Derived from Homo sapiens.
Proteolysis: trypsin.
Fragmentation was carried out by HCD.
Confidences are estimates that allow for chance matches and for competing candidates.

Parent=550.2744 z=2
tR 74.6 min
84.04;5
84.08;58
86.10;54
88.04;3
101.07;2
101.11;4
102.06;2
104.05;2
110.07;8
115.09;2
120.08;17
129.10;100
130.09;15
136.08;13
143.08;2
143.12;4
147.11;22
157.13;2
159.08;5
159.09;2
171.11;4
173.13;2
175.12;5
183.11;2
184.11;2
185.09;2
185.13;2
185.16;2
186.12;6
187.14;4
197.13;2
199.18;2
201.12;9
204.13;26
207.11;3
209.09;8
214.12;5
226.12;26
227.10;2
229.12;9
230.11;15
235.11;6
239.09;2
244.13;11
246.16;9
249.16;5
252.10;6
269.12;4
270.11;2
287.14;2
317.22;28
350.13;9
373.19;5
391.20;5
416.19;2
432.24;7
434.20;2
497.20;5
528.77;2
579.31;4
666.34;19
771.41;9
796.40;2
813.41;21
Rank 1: [Carbamyl]-DKFSFDLGK
Assignment confidence: 99%
Chemical formula: C50H74N12O16; Mass error: -0.3 ppm; Protein: Peptidyl-prolyl cis-trans isomerase FKBP4 (FKBP4, Q02790); Location: 75-83; Neutral mass: 1098.534 Da; Order not shown by the fragments: D1-K2
Peak assignments: 84.08 is immonium K-NH3, 86.10 is immonium L/I, 88.04 is immonium D, 101.11 is immonium K, 120.08 is immonium F, 129.10 is y1-H2O, 130.09 is y1-NH3, 147.11 is y1, 186.12 is y2-H2O, 204.13 is y2, 269.12 is b2-H2O, 270.11 is b2-NH3, 287.14 is b2, 317.22 is y3, 350.13 is int(SFD), 416.19 is b3-H2O, 432.24 is y4, 434.20 is b3, 497.20 is int(FSFD), 579.31 is y5, 666.34 is y6, 813.41 is y7